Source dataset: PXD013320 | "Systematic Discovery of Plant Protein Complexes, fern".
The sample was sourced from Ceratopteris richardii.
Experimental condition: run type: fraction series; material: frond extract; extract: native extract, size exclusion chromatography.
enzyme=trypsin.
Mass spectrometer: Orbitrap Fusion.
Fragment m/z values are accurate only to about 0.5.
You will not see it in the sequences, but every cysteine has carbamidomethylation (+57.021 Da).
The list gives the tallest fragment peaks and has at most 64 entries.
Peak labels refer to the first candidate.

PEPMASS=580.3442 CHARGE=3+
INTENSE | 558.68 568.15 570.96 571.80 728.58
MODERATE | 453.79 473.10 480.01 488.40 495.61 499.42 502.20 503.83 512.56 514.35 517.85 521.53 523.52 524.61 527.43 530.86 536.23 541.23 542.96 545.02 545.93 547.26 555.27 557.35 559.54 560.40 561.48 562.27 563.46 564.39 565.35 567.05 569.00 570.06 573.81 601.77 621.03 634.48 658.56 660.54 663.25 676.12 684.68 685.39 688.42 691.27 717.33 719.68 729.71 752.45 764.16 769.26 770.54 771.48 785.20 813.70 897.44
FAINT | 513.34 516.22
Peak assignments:
mz,ion
502.20,y4
658.56,y6
771.48,y7
621.03,y11++
684.68,y12++
728.58,y13++
785.20,y14++
813.70,y15++
499.42,b5
676.12,b13++ or y12-H2O++
Proposed peptide: LGLSQTDRPLVGIITR
Confidence in the match: secure, 99%
Runners-up: none
Precursor error: +0.4 ppm; Backbone bonds with an ion: 8 of 15; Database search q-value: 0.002; Protein: starch synthase (KP509_18G020900, A0A8T2SNT2); Position in protein: 929-944; Neutral mass: 1738.011 Da; Order not fixed by the main ion series: T6-P9, V11-G12, I13-R16